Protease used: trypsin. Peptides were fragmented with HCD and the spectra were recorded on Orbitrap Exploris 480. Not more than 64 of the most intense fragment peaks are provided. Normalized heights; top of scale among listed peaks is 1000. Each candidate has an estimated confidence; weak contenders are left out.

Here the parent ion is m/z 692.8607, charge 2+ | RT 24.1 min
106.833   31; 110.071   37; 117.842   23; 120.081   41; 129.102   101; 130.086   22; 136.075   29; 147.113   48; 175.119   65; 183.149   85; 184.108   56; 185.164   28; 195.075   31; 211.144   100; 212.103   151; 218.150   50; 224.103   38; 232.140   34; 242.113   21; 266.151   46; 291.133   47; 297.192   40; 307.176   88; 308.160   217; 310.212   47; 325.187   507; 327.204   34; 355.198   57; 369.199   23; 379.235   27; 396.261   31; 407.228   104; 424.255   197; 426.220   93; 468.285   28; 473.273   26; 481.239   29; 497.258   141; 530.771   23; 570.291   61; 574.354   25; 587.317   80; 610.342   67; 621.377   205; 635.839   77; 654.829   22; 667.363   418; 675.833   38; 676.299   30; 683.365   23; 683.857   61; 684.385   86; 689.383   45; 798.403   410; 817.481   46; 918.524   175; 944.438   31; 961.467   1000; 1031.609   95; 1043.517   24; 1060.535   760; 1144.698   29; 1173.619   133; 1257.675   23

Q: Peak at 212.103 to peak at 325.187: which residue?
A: Gap of 113.084 observed, consistent with residue mass 113.084 for leucine or isoleucine (L/I).

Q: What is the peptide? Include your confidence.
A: NPIVYMGIAGHGR
ID confidence: firm

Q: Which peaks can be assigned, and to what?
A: {"y1": 175.119, "y2": 232.140, "y3": 369.199, "y4": 426.220, "y5": 497.258, "y6": 610.342, "y7": 667.363, "y8": 798.403, "y9": 961.467, "y9++": 481.239, "y10": 1060.535, "y10++": 530.771, "y11": 1173.619, "y12++": 635.839, "b2": 212.103, "b3": 325.187, "b4": 424.255, "b5": 587.317, "y9-NH3": 944.438, "y10-NH3": 1043.517, "b2-NH3": 195.075, "b3-H2O": 307.176, "b3-NH3": 308.160, "b4-NH3": 407.228, "b5-NH3": 570.291, "a2": 184.108, "a3": 297.192, "a4": 396.261, "precursor-H2O++": 683.857, "internal PI-CO": 183.149, "internal PI": 211.144, "internal PIV": 310.212, "internal PIVY": 473.273, "imm H": 110.071, "imm Y": 136.075}